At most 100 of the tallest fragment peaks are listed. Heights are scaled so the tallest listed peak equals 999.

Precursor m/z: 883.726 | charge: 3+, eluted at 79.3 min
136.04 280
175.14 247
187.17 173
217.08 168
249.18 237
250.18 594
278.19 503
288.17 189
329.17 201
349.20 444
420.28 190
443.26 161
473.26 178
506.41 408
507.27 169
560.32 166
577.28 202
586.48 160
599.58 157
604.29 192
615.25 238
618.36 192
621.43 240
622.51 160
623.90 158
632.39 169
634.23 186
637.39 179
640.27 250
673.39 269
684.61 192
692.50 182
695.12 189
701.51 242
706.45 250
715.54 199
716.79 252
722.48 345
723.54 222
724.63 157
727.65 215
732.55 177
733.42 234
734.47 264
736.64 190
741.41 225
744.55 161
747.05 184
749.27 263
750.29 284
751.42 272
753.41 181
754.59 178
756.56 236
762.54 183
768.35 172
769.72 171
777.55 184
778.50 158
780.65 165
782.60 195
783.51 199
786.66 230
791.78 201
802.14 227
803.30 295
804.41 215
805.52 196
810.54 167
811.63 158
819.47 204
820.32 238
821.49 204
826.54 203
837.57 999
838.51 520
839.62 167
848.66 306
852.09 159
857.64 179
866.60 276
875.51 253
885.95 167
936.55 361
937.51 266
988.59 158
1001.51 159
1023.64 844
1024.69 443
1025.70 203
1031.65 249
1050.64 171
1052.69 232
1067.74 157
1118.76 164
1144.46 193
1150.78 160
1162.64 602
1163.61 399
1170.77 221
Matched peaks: 175.14 y1 +R; 506.41 y4 +AFL; 621.43 y5 +D; 722.48 y6 +T; 837.57 y7 +D; 936.55 y8 +V; 1023.64 y9 +S; 1170.77 y10 +M(+15.99); 278.19 b2 +NY; 349.20 b3 +A; 420.28 b4 +A; 750.29 b7 +SNE; 632.39 b12^2+; 857.64 b16^2+; 819.47 y7-18; 848.66 b16-18^2+; 250.18 a2; 604.29 b6-17 or y5-17; 838.51 y7 iso1; 937.51 y8 iso1; 1024.69 y9 iso1
Best match: NYAASNEALDVDDTM(+15.99)SVDTDAFLR - 0.99
Mods: oxidation on M15 | Elemental formula: C110H169N29O45S | Monoisotopic mass: 2648.1548 Da | Cleavages seen: 13 of 23 | Species: Toxoplasma gondii | Measured neutral mass: 2648.156 Da

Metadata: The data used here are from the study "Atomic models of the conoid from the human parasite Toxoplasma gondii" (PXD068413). Taxon: Toxoplasma gondii. enzyme=trypsin. The mass spectrometer was Orbitrap Eclipse. Fragment tolerance: 0.5 m/z.